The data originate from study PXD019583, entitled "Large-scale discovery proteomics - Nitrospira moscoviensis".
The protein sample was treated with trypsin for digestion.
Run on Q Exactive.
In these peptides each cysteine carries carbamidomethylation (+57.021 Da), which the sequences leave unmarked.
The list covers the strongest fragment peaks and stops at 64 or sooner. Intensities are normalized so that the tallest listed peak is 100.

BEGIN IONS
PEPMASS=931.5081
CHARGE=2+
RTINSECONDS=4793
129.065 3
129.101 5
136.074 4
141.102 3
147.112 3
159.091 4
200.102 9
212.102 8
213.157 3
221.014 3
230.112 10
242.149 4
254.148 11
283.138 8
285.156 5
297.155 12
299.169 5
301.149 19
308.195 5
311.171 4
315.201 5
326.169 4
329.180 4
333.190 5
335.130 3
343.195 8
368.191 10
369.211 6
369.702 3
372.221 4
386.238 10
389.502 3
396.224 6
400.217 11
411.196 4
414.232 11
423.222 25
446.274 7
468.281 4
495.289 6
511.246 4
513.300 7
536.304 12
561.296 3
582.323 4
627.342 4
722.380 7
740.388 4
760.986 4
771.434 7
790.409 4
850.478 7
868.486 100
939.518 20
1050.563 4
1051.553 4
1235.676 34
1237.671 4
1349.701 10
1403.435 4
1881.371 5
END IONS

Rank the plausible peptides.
{"LTGAAVNPAQAPPLDLWK": "confident"}

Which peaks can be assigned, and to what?
internal GA 129.065 | y1-18 129.101 | y1 147.112 | Imm-W 159.091 | internal AQ 200.102 | internal NP 212.102 | internal TGA 230.112 | internal AAV 242.149 | b3-18 254.148 | internal NPA 283.138 | internal AVN 285.156 | internal PAQ 297.155 | internal GAAV 299.169 | internal TGAA 301.149 | internal PPL 308.195 | internal VNP 311.171 | a4 315.201 | internal PLD 326.169 | y2 333.190 | b4 343.195 | internal PAQA 368.191 | a5 386.238 | b5-18 396.224 | internal NPAQ 411.196 | b5 414.232 | internal PPLD 423.222 | y3 446.274 | b6-18 495.289 | b6 513.300 | internal PPLDL 536.304 | y4 561.296 | b7 627.342 | internal PPLDLW 722.380 | y6 771.434 | y7-18 850.478 | y7 868.486 | y8 939.518 | y9-17 1050.563 | y11 1235.676 | y12 1349.701